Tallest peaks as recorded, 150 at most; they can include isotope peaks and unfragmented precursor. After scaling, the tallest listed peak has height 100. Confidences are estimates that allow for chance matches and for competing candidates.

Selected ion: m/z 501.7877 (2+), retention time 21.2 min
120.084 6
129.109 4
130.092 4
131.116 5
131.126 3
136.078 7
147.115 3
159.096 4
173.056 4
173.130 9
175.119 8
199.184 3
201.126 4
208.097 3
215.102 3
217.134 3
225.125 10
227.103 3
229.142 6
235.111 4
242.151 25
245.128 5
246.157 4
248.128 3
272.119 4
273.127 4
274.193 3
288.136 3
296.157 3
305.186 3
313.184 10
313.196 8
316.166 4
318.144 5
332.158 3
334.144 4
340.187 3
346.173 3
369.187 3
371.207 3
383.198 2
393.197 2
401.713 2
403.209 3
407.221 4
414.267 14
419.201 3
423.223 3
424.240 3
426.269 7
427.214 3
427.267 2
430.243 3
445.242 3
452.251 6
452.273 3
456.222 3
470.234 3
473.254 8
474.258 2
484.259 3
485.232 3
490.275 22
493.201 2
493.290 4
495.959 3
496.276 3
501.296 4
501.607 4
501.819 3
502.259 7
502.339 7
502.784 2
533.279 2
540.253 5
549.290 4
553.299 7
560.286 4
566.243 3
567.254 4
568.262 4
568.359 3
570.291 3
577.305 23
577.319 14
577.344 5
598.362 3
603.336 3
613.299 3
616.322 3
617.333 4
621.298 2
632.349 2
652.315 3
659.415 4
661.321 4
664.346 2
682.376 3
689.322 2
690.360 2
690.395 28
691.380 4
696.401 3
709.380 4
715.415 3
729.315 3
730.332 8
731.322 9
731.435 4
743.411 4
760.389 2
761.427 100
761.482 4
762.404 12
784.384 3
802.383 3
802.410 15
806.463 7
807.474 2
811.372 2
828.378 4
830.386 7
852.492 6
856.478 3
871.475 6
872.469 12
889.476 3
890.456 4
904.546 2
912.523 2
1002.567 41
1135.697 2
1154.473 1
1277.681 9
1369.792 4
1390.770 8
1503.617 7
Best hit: LQALSPFAR
Confidence: 99%
Modifications: none; Molecular formula: C46H75N13O12; Calculated mass: 1001.5658 Da; Precursor error: -5.0 ppm; Explained intensity: 41%; Backbone bonds with an ion: 7 of 8; Order not fixed by the main ion series: P6-F7
Identified fragments: y1 175.119, y2 246.157, y4 490.275, y5 577.305, y6 690.395, y7 761.427, y8 889.476, y8^2 445.242, b2 242.151, b3 313.184, b4 426.269, y4-NH3 473.254, y5-NH3 560.286, y7-H2O 743.411, y8-H2O 871.475, y8-NH3 872.469, b2-NH3 225.125, b3-NH3 296.157, b5-NH3 496.276, prec 1002.567, int PFA 316.166, int SPF 332.158, y4-NH3 13C 474.258

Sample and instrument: The sample under study is from Taenia hydatigena. The study compares the proteomes of two parts of the larval cyst (Cysticercus tenuicollis) of the canine tapeworm Taenia hydatigena: the scolex (CS) and the cyst without the scolex (CWS). The cysts were collected from the mesentery of slaughtered sheep and profiled by label-free LC-MS/MS, with selected proteins validated by Western blotting. Protease used: trypsin. Spectrometer: TripleTOF 5600.